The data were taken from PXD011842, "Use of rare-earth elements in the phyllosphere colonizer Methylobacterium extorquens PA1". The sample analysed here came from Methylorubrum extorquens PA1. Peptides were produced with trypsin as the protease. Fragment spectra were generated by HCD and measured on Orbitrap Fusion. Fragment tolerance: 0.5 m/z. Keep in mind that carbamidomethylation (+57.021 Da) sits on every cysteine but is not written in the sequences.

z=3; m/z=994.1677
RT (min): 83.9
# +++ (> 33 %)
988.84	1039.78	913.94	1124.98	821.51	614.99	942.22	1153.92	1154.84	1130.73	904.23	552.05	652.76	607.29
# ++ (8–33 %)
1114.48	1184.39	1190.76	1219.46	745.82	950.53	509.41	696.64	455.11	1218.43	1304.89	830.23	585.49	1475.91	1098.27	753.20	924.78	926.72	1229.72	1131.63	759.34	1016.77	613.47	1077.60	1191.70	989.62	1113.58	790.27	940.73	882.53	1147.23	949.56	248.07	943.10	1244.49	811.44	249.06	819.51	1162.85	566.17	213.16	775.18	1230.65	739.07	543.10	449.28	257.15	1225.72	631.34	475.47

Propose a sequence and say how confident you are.
SANCLKNDNIVYIGDLIQKSEGEMLR
Match probability: 99%

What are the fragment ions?
1039.78: y18++, 821.51: y7, 1153.92: y20++, 1130.73: b10, 652.76: y11++, 1190.76: y10, 509.41: b9++, 1218.43: y21++, 1475.91: y13, 1229.72: b11, 1131.63: b10 M+1, 1016.77: b18++, 1077.60: y9, 1191.70: y10 M+1, 1113.58: b10-NH3, 949.56: y8, 566.17: b10++, 1230.65: b11 M+1, 475.47: y8++

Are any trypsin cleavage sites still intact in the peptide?
2 missed: after K6 and K19.

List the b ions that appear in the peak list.
b9, b10, b11 and b18.

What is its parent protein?
DNA-directed RNA polymerase subunit alpha (rpoA, B7L0S5), residues 268 to 293.